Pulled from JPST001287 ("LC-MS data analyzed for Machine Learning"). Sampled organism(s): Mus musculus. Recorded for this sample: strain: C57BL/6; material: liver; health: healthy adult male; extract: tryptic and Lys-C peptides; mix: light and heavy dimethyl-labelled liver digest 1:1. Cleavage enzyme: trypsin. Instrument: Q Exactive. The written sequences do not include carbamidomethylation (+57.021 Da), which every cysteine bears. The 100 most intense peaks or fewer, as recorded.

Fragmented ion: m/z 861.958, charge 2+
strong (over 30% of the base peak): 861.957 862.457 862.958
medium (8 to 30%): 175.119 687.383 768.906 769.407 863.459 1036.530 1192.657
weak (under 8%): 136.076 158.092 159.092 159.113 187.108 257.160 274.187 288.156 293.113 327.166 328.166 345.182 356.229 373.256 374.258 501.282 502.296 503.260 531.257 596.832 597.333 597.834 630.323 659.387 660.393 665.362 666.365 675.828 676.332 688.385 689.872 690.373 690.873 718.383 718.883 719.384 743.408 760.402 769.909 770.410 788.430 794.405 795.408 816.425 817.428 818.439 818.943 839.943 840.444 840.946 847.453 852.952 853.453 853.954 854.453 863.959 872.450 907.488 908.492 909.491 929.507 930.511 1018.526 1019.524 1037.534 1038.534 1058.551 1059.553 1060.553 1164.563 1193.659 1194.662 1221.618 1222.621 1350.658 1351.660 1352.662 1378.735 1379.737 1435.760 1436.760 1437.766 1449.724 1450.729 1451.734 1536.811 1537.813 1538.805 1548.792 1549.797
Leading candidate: SVTGWK[+28.0313]EIEYEVVR
Assignment confidence: good, 90%
Formula: C79H123N19O24; Monoisotopic mass: 1721.8988 Da; Cleavages seen: 12 of 13; Protein: Carbamoyl-phosphate synthase [ammonia], mitochondrial (Cps1, Q8C196); Position in protein: 625-638; Organism: Mus musculus; Measured neutral mass: 1721.901 Da
Ion assignments: y1 +R at 175.119, y2 +V at 274.187, y3 +V at 373.256, y4 +E at 502.296, y5 +Y at 665.362, y6 +E at 794.405, y7 +I at 907.488, y8 +E at 1036.530, y9 +K[+28.0313] at 1192.657, y9++ at 596.832, y10 +W at 1378.735, y10++ at 689.872, y11 +G at 1435.760, y11++ at 718.383, y12 +T at 1536.811, y12++ at 768.906, b2 +SV at 187.108, b3 +T at 288.156, b5 +GW at 531.257, b6 +K[+28.0313] at 687.383, b7 +E at 816.425, b8 +I at 929.507, b9 +E at 1058.551, b10 +Y at 1221.618, b11 +E at 1350.658, b11++ at 675.828, b12 +V at 1449.724, b13 +V at 1548.792, y1-NH3 at 158.092, y2-NH3 at 257.160, y3-NH3 at 356.229, y8-H2O at 1018.526, b4-H2O at 327.166, a2 at 159.113, a5 at 503.260, a6 at 659.387, a7 at 788.430, precursor-H2O++ at 852.952, precursor++ at 861.957, EY internal at 293.113, TGWK[+28.0313] internal at 501.282, Imm-Y at 136.076, Imm-W at 159.092, y3 isotope at 374.258, y9++ isotope at 597.333, y9++ 2nd isotope at 597.834, a6 isotope at 660.393, y5 isotope at 666.365, b11++ isotope at 676.332, b6 isotope at 688.385, y10++ isotope at 690.373, y10++ 2nd isotope at 690.873, y11++ isotope at 718.883, y11++ 2nd isotope at 719.384, y12++ isotope at 769.407, y12++ 2nd isotope at 769.909, y12++ 3rd isotope at 770.410, y6 isotope at 795.408, b7 isotope at 817.428, precursor-H2O++ isotope at 853.453, precursor-H2O++ 2nd isotope at 853.954, precursor-H2O++ 3rd isotope at 854.453, precursor++ isotope at 862.457, precursor++ 2nd isotope at 862.958, precursor++ 3rd isotope at 863.459, y7 isotope at 908.492, y7 2nd isotope at 909.491, b8 isotope at 930.511, y8-H2O isotope at 1019.524, y8 isotope at 1037.534, y8 2nd isotope at 1038.534, b9 isotope at 1059.553, b9 2nd isotope at 1060.553, y9 isotope at 1193.659, y9 2nd isotope at 1194.662, b10 isotope at 1222.621, b11 isotope at 1351.660, b11 2nd isotope at 1352.662, y10 isotope at 1379.737, y11 isotope at 1436.760, y11 2nd isotope at 1437.766, b12 isotope at 1450.729, b12 2nd isotope at 1451.734, y12 isotope at 1537.813, y12 2nd isotope at 1538.805, b13 isotope at 1549.797